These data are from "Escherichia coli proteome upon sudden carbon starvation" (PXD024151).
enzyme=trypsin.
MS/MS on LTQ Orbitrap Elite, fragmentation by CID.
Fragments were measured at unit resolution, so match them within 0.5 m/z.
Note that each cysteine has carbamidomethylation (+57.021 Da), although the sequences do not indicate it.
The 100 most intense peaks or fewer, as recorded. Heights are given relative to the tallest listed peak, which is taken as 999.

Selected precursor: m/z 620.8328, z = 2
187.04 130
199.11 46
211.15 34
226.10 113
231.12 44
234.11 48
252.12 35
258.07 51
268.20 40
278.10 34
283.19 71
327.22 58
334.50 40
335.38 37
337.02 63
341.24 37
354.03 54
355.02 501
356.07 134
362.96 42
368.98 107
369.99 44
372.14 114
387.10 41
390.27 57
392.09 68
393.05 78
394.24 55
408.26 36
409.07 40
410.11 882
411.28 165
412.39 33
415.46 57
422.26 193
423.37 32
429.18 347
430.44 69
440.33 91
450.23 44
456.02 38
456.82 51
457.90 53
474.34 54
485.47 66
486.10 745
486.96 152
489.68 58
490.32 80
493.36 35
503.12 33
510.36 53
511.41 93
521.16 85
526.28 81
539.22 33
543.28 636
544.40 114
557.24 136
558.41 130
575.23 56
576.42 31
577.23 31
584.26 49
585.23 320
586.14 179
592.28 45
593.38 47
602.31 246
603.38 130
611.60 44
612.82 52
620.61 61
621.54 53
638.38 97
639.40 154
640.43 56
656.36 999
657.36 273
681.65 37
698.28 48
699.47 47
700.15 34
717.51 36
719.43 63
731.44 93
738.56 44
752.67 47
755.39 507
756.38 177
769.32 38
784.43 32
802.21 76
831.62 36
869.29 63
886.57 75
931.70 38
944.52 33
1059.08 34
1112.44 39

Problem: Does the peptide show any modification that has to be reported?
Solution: Yes. What should be reported: cyclisation to pyroglutamate on the N-terminus.

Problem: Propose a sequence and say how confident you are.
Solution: (pyro)-QGWMVLNGPKK [high]

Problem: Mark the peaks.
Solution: y2-NH3 at 258.07 | b3-H2O at 337.02 | b3 at 355.02 | b3 iso1 at 356.07 | y3 at 372.14 | y4 at 429.18 | b4 at 486.10 | b4 iso1 at 486.96 | y5-NH3 at 526.28 | y5 at 543.28 | y5 iso1 at 544.40 | b5 at 585.23 | y6-NH3 at 639.40 | y6-NH3 iso1 at 640.43 | y6 at 656.36 | y6 iso1 at 657.36 | b6 at 698.28 | y7 at 755.39 | y7 iso1 at 756.38 | b8 at 869.29